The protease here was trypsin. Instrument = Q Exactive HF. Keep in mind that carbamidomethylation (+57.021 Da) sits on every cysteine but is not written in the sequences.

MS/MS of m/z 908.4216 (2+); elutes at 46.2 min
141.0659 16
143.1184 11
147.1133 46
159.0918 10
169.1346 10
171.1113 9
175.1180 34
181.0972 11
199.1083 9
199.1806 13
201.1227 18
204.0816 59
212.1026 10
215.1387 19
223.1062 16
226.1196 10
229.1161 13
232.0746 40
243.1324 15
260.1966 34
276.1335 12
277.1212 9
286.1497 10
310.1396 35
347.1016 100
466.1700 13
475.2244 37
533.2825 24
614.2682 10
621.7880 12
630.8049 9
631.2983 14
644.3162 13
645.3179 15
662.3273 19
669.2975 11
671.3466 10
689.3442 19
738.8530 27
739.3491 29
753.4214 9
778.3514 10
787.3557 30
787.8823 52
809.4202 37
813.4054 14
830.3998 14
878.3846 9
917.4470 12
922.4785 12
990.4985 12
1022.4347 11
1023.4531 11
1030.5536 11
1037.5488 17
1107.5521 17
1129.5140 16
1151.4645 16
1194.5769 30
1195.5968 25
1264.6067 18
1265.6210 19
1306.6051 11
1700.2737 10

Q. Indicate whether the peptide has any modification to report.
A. No reportable modification.

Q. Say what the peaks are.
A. {"147.1133": "y1", "260.1966": "y2", "533.2825": "y5", "662.3273": "y6", "922.4785": "y8", "1107.5521": "y10", "1194.5769": "y11", "232.0746": "b2", "347.1016": "b3", "644.3162": "y6-H2O", "645.3179": "y6-NH3", "204.0816": "a2"}

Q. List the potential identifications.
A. CADFQSANLFEGTDLK (prob. 90%)